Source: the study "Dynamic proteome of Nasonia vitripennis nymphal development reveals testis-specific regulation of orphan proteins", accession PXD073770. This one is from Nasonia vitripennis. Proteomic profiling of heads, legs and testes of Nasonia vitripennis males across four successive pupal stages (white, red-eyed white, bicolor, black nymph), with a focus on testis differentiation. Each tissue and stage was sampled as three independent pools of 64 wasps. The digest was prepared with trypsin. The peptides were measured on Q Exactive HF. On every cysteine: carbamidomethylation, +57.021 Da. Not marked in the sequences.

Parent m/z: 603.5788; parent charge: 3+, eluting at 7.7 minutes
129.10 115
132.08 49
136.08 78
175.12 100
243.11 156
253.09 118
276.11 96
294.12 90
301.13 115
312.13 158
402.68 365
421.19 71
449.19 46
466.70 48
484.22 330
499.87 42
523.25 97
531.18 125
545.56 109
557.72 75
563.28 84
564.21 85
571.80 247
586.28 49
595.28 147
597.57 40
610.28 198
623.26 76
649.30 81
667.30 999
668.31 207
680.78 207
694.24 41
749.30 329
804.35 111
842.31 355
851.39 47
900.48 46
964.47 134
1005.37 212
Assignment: SSHHDYDYHGSSSSSR [high]
Modifications: none; Elemental formula: C73H101N25O30; Calculated mass: 1807.7146 Da; Precursor error: -0.0 ppm; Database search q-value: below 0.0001; Neutral mass: 1807.715 Da; Stretches of unproven order: Y6-D7
Peak identities: imm. Y = 136.08 | y1 = 175.12 | internal-HD = 253.09 | b3-H2O = 294.12 | internal-YH = 301.13 | b3 = 312.13 | y8^2 = 402.68 | a4 = 421.19 | b4 = 449.19 | y9^2 = 484.22 | y13^3 = 499.87 | y5 = 523.25 | internal-HDYD = 531.18 | y14^3 = 545.56 | b5 = 564.21 | parent-H2O^3 = 597.57 | y6 = 610.28 | y11^2 = 623.26 | y7-H2O = 649.30 | y7 = 667.30 | y12^2 = 680.78 | y13^2 = 749.30 | b7 = 842.31 | b8 = 1005.37